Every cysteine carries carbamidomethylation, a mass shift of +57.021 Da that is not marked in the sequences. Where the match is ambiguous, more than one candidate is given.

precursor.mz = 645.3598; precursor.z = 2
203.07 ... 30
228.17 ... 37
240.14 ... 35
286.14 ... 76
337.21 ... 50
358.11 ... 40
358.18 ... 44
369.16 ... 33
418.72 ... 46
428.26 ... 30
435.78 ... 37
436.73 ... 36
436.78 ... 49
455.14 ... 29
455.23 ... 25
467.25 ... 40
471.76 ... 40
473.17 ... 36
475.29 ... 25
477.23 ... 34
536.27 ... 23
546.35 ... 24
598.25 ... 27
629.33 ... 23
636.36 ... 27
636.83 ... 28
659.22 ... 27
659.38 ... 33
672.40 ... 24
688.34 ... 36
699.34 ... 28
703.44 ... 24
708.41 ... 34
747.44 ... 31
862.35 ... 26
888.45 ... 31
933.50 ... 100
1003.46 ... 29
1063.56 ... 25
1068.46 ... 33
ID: VKEPFVIDQSK
Estimated confidence: 90%
Molecular formula: C59H96N14O18; Precursor error: +1.8 ppm; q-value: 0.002
Peak annotations:
203.07 ... 30 <unknown>
228.17 ... 37 <b2>
240.14 ... 35 <unknown>
286.14 ... 76 <unknown>
337.21 ... 50 <unknown>
358.11 ... 40 <unknown>
358.18 ... 44 <unknown>
369.16 ... 33 <unknown>
418.72 ... 46 <y7 2+>
428.26 ... 30 <unknown>
435.78 ... 37 <unknown>
436.73 ... 36 <unknown>
436.78 ... 49 <unknown>
455.14 ... 29 <unknown>
455.23 ... 25 <unknown>
467.25 ... 40 <y8 2+>
471.76 ... 40 <unknown>
473.17 ... 36 <unknown>
475.29 ... 25 <unknown>
477.23 ... 34 <y4>
536.27 ... 23 <unknown>
546.35 ... 24 <unknown>
598.25 ... 27 <unknown>
629.33 ... 23 <unknown>
636.36 ... 27 <prec-H2O 2+>
636.83 ... 28 <unknown>
659.22 ... 27 <unknown>
659.38 ... 33 <unknown>
672.40 ... 24 <unknown>
688.34 ... 36 <unknown>
699.34 ... 28 <unknown>
703.44 ... 24 <unknown>
708.41 ... 34 <unknown>
747.44 ... 31 <unknown>
862.35 ... 26 <unknown>
888.45 ... 31 <unknown>
933.50 ... 100 <y8>
1003.46 ... 29 <unknown>
1063.56 ... 25 <unknown>
1068.46 ... 33 <unknown>

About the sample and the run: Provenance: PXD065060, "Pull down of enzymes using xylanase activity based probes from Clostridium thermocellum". Taxon: Acetivibrio thermocellus DSM 2360. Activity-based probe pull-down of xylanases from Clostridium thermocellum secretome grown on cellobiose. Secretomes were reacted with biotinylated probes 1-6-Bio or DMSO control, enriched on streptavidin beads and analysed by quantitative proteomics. The sample: strain: DSM 2360; material: secretome; medium: MTC medium with cellobiose. Proteins were subjected to digestion with trypsin. The instrument in this experiment was timsTOF HT.